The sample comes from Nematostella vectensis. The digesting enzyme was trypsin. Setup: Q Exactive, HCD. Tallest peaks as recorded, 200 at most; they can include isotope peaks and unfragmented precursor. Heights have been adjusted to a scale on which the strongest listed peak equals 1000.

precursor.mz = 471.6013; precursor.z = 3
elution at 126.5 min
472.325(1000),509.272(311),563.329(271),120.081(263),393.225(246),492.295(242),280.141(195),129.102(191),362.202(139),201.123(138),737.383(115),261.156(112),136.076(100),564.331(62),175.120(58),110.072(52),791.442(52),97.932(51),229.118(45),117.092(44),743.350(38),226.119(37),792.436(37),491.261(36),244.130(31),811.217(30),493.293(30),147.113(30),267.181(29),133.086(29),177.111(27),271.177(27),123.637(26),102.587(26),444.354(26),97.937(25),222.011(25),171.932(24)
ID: (carb)-VHLVALDIFTNK
Certainty: 0.85
Not ruled out: something else 0.15
Error: -0.2 ppm; Bond coverage: 10 of 11; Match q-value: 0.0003; Measured neutral mass: 1411.782 Da
Assigned peaks: 110.072: imm(H); 120.081: imm(F); 129.102: y1-H2O; 147.113: y1; 201.123: int(LD-CO); 229.118: int(LD); 244.130: y2-NH3; 261.156: y2; 280.141: b2; 362.202: y3; 393.225: b3; 491.261: y4-H2O; 492.295: b4; 509.272: y4; 563.329: b5; 564.331: b5 iso1; 737.383: y6; 791.442: b7